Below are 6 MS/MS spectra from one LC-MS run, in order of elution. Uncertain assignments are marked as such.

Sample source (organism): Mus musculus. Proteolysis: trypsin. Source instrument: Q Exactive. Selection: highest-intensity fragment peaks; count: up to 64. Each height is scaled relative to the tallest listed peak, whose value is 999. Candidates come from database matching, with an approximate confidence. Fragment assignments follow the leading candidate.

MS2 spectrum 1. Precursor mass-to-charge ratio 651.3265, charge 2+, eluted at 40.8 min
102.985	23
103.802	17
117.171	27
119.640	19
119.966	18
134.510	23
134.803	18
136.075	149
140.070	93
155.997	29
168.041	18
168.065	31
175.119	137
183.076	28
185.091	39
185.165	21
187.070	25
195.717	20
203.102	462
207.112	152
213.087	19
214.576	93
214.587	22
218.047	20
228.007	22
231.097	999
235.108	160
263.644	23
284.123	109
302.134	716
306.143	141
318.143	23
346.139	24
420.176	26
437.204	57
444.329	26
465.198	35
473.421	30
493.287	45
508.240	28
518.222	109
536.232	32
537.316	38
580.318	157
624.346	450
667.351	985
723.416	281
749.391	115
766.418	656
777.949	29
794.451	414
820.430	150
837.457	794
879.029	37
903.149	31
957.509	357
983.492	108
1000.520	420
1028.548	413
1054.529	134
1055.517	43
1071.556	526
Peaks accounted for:
* 175.119 = y1 +R
* 493.287 = y3 +FK(carb)
* 580.318 = y4 +S
* 667.351 = y5 +S
* 766.418 = y6 +V
* 837.457 = y7 +A
* 1000.520 = y8 +Y
* 1071.556 = y9 +A
* 231.097 = b2 +TE
* 302.134 = b3 +A
* 465.198 = b4 +Y
* 536.232 = b5 +A
* 749.391 = y6-NH3
* 820.430 = y7-NH3
* 983.492 = y8-NH3
* 1054.529 = y9-NH3
* 213.087 = b2-H2O
* 284.123 = b3-H2O
* 518.222 = b5-H2O
* 203.102 = a2
* 437.204 = a4
* 508.240 = a5
* 207.112 = AY-CO internal
* 235.108 = AY internal
* 306.143 = AYA internal
* 136.075 = Imm-Y
Candidate sequences:
* TEAYAVSSFK(carb)R (0.90)
Formula: C57H88N16O19; Taxon: Mus musculus; Measured neutral mass: 1300.638 Da

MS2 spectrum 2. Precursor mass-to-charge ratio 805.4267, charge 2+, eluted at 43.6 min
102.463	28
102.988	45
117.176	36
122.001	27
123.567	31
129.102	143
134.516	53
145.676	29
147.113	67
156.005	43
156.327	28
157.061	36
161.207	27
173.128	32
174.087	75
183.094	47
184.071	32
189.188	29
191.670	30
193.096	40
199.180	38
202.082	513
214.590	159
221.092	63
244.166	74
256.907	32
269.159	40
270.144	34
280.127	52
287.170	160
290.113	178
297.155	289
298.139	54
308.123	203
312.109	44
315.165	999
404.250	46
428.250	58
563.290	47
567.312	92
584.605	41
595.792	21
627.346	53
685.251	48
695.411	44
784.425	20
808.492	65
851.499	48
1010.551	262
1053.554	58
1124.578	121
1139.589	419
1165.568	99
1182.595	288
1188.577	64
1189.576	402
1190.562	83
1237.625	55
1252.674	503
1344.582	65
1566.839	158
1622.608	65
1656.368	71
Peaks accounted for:
* 147.113 = y1 +K
* 404.250 = y3 +KE
* 567.312 = y4 +Y
* 202.082 = b2 +NS
* 315.165 = b3 +L
* 428.250 = b4 +I
* 129.102 = y1-H2O
* 184.071 = b2-H2O
* 297.155 = b3-H2O
* 298.139 = b3-NH3
* 1188.577 = b10-NH3
* 174.087 = a2
* 287.170 = a3
* 1189.576 = b10-NH3 isotope
Candidate sequences:
* NSLIESDLK(ac)YKEK selected as M+1 (0.99)
Formula: C71H117N17O25; Taxon: Mus musculus; Measured neutral mass: 1608.839 Da (M+1 peak)

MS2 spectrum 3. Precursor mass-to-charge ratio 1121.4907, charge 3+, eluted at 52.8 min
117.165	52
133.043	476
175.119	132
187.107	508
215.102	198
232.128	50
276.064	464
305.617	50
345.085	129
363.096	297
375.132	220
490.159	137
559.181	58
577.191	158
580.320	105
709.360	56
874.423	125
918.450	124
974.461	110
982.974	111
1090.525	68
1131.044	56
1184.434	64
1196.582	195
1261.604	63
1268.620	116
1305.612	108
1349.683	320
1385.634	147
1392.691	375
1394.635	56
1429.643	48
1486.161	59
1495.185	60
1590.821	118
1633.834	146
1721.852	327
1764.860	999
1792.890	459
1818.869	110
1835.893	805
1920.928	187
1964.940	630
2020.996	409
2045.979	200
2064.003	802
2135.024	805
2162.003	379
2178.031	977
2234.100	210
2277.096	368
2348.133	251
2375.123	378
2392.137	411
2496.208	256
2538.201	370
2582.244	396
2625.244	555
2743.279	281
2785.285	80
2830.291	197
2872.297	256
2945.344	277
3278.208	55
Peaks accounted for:
* 175.119 = y1 +R
* 580.320 = y4 +SFK(carb)
* 709.360 = y5 +E
* 1268.620 = y11
* 1764.860 = y15
* 1835.893 = y16 +A
* 918.450 = y16++
* 1964.940 = y17 +E
* 982.974 = y17++
* 2064.003 = y18 +V
* 2392.137 = y21 +NVD
* 1196.582 = y21++
* 215.102 = b2 +DV
* 375.132 = b3 +C(cam)
* 490.159 = b4 +D
* 577.191 = b5 +S
* 1184.434 = b10
* 874.423 = y15-NH3++
* 1818.869 = y16-NH3
* 974.461 = y17-NH3++
* 2045.979 = y18-H2O
* 2162.003 = y19-NH3
* 1131.044 = y20-NH3++
* 2375.123 = y21-NH3
* 1261.604 = y22-NH3++
* 1486.161 = y26-NH3++
* 559.181 = b5-H2O
* 187.107 = a2
* 276.064 = C(cam)D internal
* 345.085 = C(cam)DS-H2O internal
* 363.096 = C(cam)DS internal
* 133.043 = Imm-C(cam)
Candidate sequences:
* DVC(cam)DSC(cam)SFNVDVEAPRQDSSGQSLESFK(carb)R (0.60)
Measured neutral mass: 3361.450 Da

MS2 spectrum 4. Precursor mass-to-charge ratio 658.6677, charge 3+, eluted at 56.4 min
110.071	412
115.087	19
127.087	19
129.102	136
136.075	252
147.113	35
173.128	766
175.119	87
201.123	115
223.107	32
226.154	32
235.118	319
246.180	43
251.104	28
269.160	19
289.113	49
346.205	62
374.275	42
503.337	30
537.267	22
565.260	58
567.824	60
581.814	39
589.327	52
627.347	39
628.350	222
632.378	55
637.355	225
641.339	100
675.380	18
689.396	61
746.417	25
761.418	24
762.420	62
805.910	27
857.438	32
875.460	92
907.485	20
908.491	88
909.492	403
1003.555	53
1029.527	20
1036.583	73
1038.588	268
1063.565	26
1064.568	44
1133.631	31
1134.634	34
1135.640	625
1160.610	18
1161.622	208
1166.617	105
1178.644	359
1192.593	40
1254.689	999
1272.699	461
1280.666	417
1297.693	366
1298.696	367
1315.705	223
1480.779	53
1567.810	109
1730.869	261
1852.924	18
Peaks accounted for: none
Candidate sequences: no peptide assigned
Measured neutral mass: 1972.981 Da

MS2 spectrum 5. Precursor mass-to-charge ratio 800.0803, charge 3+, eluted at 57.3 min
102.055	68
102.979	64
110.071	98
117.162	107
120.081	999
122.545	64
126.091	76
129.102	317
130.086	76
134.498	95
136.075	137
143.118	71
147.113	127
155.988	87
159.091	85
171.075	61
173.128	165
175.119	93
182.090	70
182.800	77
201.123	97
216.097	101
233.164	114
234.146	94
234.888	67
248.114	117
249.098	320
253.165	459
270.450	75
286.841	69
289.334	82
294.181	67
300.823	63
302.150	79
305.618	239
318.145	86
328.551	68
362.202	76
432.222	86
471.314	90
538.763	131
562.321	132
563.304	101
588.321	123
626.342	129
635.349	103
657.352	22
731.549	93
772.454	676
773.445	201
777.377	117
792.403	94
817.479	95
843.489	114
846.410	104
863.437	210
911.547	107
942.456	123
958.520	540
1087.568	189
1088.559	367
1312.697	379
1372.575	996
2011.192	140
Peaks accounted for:
* 147.113 = y1 +K
* 234.146 = y2 +S
* 362.202 = y3 +Q
* 562.321 = y5 +TV
* 772.454 = y7 +PI
* 843.489 = y8 +A
* 958.520 = y9 +D
* 1087.568 = y10 +E
* 182.090 = b3++ +QHP
* 129.102 = y1-H2O
* 130.086 = y1-NH3
* 635.349 = y12-H2O++
* 248.114 = b2-H2O
* 249.098 = b2-NH3
* 102.055 = Imm-E
* 110.071 = Imm-H
* 120.081 = Imm-F
* 126.091 = Imm-K(ac)-NH3
* 143.118 = Imm-K(ac)
Candidate sequences:
* QHPDTLK(ac)FTSIEDAPITVQSK selected as M+1 (0.90)
Formula: C106H169N27O36; Taxon: Mus musculus; Measured neutral mass: 2397.219 Da (M+1 peak)

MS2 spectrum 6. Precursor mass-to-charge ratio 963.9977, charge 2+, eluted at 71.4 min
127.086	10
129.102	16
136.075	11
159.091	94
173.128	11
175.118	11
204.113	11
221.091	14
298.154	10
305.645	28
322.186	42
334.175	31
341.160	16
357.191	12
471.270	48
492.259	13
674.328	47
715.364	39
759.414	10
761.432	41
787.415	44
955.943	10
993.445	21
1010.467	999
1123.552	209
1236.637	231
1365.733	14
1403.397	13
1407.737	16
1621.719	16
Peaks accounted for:
* 175.118 = y1 +R
* 322.186 = y2 +F
* 1010.467 = y8
* 1123.552 = y9 +I
* 1236.637 = y10 +L
* 221.091 = b2 +YG
* 334.175 = b3 +I
* 993.445 = y8-NH3
* 357.191 = WK(ac) internal
* 136.075 = Imm-Y
* 159.091 = Imm-W
Candidate sequences:
* YGIWK(ac)LIPNGQYEFR selected as M+1 (0.99)
Formula: C93H132N22O23; Taxon: Mus musculus; Measured neutral mass: 1925.981 Da (M+1 peak)